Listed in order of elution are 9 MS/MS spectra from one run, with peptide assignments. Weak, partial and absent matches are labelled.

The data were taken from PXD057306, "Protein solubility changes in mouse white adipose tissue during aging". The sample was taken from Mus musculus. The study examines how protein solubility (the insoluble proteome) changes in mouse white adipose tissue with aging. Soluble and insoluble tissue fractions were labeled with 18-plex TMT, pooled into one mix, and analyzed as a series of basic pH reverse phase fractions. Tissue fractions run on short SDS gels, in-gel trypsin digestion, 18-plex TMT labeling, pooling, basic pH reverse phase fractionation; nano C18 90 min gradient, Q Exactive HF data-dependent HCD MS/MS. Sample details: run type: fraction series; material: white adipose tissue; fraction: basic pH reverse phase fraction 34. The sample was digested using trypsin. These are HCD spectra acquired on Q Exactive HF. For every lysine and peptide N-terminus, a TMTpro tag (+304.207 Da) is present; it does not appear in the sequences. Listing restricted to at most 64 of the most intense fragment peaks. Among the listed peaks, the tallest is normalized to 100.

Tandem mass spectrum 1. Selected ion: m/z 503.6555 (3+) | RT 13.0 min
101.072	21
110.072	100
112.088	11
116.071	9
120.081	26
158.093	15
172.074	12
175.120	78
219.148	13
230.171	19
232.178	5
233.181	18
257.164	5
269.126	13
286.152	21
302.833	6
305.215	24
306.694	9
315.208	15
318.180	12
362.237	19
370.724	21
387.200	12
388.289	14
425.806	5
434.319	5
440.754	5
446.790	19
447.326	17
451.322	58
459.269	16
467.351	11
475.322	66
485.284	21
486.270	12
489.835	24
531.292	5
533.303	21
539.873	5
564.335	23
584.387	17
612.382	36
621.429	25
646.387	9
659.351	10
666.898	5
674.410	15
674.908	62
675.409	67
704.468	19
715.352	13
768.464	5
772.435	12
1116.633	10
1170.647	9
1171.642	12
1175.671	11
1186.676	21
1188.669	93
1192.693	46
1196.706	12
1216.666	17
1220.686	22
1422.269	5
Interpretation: KLQVQER (favoured, 75%); LKQDLQR (outside chance, 10%)
Ion assignments, taking the likeliest candidate: 175.120 -> y(1) | 489.835 -> b(3)^2 | 305.215 -> intact tag | 286.152 -> y(2)-18 | 101.072 -> imm. Q | 158.093 -> y(1)-17 | 772.435 -> y(6) | 112.088 -> imm. R-17 | 659.351 -> y(5) | 531.292 -> y(4) | 425.806 -> b(2)^2

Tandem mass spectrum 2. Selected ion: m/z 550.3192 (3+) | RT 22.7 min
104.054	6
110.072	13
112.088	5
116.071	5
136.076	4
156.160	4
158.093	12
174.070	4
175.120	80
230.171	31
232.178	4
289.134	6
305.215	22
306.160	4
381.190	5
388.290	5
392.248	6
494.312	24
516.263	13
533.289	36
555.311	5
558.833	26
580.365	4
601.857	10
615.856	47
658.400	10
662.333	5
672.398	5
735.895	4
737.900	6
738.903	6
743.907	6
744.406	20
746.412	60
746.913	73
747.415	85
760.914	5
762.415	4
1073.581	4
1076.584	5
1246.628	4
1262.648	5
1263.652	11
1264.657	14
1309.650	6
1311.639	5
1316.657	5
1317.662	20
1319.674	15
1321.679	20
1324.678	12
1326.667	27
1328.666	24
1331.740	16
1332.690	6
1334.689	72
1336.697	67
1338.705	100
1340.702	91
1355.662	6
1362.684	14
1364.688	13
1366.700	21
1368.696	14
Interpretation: SYKENIMR (secure, 99%)
Ion assignments: 175.120 -> y(1) | 615.856 -> b(5)^2 | 533.289 -> y(4) | 558.833 -> b(4)^2 | 494.312 -> b(3)^2 | 305.215 -> intact tag | 516.263 -> y(4)-17 | 158.093 -> y(1)-17 | 104.054 -> imm. M | 392.248 -> b(1) | 289.134 -> y(2)-17 | 672.398 -> b(6)^2 | 662.333 -> y(5) | 555.311 -> b(2) | 112.088 -> imm. R-17 | 136.076 -> imm. Y | 306.160 -> y(2)

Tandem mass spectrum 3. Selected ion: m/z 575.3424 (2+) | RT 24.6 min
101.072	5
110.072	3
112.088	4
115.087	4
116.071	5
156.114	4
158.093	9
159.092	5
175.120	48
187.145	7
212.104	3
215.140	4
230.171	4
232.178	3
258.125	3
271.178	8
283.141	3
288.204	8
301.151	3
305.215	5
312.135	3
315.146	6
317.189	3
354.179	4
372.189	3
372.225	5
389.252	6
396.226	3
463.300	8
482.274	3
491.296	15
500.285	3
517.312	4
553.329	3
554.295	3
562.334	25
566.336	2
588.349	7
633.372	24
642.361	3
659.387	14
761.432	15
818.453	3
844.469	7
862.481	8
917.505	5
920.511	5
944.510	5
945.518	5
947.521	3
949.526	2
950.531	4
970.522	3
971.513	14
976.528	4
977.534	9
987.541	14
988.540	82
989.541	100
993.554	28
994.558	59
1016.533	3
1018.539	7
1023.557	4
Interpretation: WAAQTIR (secure, 99%)
Ion assignments: 175.120 -> y(1) | 562.334 -> b(2) | 633.372 -> b(3) | 761.432 -> b(4) | 491.296 -> b(1) | 659.387 -> y(6) | 158.093 -> y(1)-17 | 288.204 -> y(2) | 862.481 -> b(5) | 271.178 -> y(2)-17 | 463.300 -> a(1) | 588.349 -> y(5) | 844.469 -> b(5)-18 | 389.252 -> y(3) | 159.092 -> imm. W | 305.215 -> intact tag | 372.225 -> y(3)-17 | 101.072 -> imm. Q | 112.088 -> imm. R-17 | 517.312 -> y(4) | 372.189 -> AAQT internal | 642.361 -> y(6)-17 | 500.285 -> y(4)-17 | 301.151 -> AQT internal | 283.141 -> AQT-18 internal | 566.336 -> precursor-18^2

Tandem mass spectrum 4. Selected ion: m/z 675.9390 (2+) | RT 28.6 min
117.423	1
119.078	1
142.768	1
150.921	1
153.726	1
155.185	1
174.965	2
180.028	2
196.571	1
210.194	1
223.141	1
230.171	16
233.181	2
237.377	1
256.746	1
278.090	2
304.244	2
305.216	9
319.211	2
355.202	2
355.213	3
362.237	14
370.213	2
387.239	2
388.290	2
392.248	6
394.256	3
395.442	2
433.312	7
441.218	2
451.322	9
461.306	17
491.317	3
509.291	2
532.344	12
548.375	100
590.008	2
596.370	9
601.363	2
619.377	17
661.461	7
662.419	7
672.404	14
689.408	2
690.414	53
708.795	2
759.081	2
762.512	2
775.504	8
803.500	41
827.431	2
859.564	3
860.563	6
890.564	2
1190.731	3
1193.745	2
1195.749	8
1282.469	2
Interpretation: GVASAIPK (secure, 99%)
Ion assignments: 548.375 -> y(2) | 690.414 -> b(5) | 803.500 -> b(6) | 461.306 -> b(2) | 619.377 -> b(4) | 362.237 -> b(1) | 672.404 -> b(5)-18 | 532.344 -> b(3) | 305.216 -> intact tag | 451.322 -> y(1) | 775.504 -> a(6) | 662.419 -> a(5) | 433.312 -> a(2) | 661.461 -> y(3) | 890.564 -> y(6) | 601.363 -> b(4)-18

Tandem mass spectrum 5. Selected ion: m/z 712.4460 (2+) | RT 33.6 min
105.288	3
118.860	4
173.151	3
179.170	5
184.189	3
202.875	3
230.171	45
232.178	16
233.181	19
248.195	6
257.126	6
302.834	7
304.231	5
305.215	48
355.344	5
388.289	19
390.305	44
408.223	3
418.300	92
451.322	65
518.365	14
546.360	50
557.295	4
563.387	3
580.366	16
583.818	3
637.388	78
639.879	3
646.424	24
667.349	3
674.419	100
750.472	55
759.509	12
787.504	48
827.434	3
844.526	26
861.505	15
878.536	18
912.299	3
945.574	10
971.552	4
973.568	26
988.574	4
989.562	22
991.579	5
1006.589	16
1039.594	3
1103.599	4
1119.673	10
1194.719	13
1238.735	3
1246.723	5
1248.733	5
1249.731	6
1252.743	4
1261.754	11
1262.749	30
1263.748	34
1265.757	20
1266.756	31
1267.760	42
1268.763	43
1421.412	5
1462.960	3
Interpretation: LQQLGEK (secure, 99%)
Ion assignments: 674.419 -> b(3) | 418.300 -> b(1) | 637.388 -> y(3) | 451.322 -> y(1) | 750.472 -> y(4) | 546.360 -> b(2) | 787.504 -> b(4) | 305.215 -> intact tag | 390.305 -> a(1) | 844.526 -> b(5) | 973.568 -> b(6) | 646.424 -> a(3) | 989.562 -> y(6)-17 | 878.536 -> y(5) | 580.366 -> y(2) | 1006.589 -> y(6) | 861.505 -> y(5)-17 | 518.365 -> a(2) | 759.509 -> a(4) | 945.574 -> a(6) | 257.126 -> QQ internal | 988.574 -> y(6)-18

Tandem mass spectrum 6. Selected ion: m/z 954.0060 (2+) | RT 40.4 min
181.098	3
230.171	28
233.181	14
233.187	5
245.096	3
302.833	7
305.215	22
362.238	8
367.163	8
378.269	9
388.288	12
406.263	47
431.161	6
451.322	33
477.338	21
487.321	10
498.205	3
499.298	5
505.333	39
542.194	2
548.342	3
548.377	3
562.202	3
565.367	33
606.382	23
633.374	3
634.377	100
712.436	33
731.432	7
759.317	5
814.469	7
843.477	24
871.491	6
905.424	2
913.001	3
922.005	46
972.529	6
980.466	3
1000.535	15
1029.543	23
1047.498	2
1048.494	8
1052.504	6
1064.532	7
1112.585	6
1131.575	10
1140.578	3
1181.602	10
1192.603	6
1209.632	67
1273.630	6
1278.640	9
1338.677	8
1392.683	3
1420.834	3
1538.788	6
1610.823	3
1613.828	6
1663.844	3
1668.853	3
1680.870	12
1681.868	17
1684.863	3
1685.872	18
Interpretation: TVEPM[Oxidation]GEMFNK (secure, 99%)
Ion assignments: 634.377 -> b(3) | 1209.632 -> y(8)-64 | 406.263 -> b(1) | 922.005 -> precursor-64^2 | 505.333 -> b(2) | 565.367 -> y(2) | 712.436 -> y(3) | 451.322 -> y(1) | 843.477 -> y(4) | 606.382 -> a(3) | 1029.543 -> y(6) | 305.215 -> intact tag | 477.338 -> a(2) | 1000.535 -> b(7)-64 | 487.321 -> b(2)-18 | 1131.575 -> b(8)-64 | 1278.640 -> b(9)-64 | 378.269 -> a(1) | 1338.677 -> y(9)-64 | 731.432 -> b(4) | 1064.532 -> b(7) | 814.469 -> b(5)-64 | 431.161 -> EPM[Oxidation]G internal | 972.529 -> y(5) | 1273.630 -> y(8) | 1112.585 -> y(7)-64 | 871.491 -> b(6)-64 | 1392.683 -> b(10)-64 | 548.342 -> y(2)-17 | 562.202 -> PM[Oxidation]GEM internal | 245.096 -> PM[Oxidation] internal

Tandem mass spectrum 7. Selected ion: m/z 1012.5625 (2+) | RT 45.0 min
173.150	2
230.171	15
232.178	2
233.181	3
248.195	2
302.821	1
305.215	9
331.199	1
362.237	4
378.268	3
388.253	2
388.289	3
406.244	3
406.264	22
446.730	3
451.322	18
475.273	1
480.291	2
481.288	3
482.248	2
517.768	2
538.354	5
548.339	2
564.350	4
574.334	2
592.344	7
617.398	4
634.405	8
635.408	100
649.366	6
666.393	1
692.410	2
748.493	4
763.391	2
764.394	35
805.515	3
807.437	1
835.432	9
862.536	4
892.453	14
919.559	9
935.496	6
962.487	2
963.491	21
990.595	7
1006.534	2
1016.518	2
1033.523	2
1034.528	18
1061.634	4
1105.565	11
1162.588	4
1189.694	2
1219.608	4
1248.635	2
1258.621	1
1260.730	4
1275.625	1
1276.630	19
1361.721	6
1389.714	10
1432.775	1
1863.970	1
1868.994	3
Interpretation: TWGDAGAAAGGGIPSK (secure, 99%)
Ion assignments: 635.408 -> y(3) | 764.394 -> b(4) | 406.264 -> b(1) | 963.491 -> b(7) | 1276.630 -> b(12) | 451.322 -> y(1) | 1034.528 -> b(8) | 892.453 -> b(6) | 1105.565 -> b(9) | 1389.714 -> b(13) | 305.215 -> intact tag | 835.432 -> b(5) | 919.559 -> y(7) | 592.344 -> b(2) | 990.595 -> y(8) | 1361.721 -> a(13) | 935.496 -> a(7) | 649.366 -> b(3) | 538.354 -> y(2) | 1219.608 -> b(11) | 862.536 -> y(6) | 1061.634 -> y(9) | 748.493 -> y(4) | 1162.588 -> b(10) | 564.350 -> a(2) | 1260.730 -> y(12) | 617.398 -> y(3)-18 | 805.515 -> y(5) | 378.268 -> a(1) | 1248.635 -> a(12) | 574.334 -> b(2)-18 | 1189.694 -> y(11) | 1006.534 -> a(8) | 1016.518 -> b(8)-18 | 1258.621 -> b(12)-18 | 1432.775 -> y(14) | 807.437 -> a(5)

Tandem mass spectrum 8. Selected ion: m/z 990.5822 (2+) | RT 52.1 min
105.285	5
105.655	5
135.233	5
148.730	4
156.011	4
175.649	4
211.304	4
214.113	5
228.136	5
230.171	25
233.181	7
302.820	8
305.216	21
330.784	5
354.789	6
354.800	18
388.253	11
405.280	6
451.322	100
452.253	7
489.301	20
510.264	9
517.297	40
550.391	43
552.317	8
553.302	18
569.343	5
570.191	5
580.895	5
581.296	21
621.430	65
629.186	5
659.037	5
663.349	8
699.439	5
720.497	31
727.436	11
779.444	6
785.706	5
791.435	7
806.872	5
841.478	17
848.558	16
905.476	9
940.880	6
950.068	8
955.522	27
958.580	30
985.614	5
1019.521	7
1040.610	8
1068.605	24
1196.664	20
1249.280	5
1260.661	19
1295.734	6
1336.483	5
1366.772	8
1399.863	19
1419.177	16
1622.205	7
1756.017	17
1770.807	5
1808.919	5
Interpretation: M[Oxidation]EPLNNLQVAVK (secure, 99%)
Ion assignments: 451.322 -> y(1) | 621.430 -> y(3) | 550.391 -> y(2) | 517.297 -> b(2)-64 | 720.497 -> y(4) | 958.580 -> precursor-64^2 | 955.522 -> b(6)-64 | 1068.605 -> b(7)-64 | 581.296 -> b(2) | 305.216 -> intact tag | 1196.664 -> b(8)-64 | 1399.863 -> y(10) | 1260.661 -> b(8) | 553.302 -> a(2) | 841.478 -> b(5)-64 | 848.558 -> y(5) | 727.436 -> b(4)-64 | 905.476 -> b(5) | 1366.772 -> b(10)-64 | 552.317 -> PLNNL internal | 1019.521 -> b(6) | 791.435 -> b(4) | 452.253 -> b(1) | 1295.734 -> b(9)-64 | 228.136 -> LN internal

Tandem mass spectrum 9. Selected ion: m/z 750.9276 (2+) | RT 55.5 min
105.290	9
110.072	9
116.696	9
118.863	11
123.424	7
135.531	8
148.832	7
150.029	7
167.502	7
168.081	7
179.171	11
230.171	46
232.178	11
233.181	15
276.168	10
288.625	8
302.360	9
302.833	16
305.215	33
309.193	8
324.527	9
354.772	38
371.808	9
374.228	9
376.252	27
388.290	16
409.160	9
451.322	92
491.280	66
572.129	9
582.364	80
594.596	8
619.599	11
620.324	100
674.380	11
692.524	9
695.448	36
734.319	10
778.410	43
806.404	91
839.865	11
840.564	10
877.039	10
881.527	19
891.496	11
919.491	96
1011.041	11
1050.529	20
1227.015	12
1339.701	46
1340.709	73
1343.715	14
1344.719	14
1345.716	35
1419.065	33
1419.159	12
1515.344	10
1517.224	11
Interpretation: ADEWLMK (secure, 99%)
Ion assignments: 620.324 -> b(3) | 919.491 -> b(5) | 451.322 -> y(1) | 806.404 -> b(4) | 582.364 -> y(2) | 491.280 -> b(2) | 778.410 -> a(4) | 695.448 -> y(3) | 305.215 -> intact tag | 376.252 -> b(1) | 1050.529 -> b(6) | 881.527 -> y(4) | 891.496 -> a(5)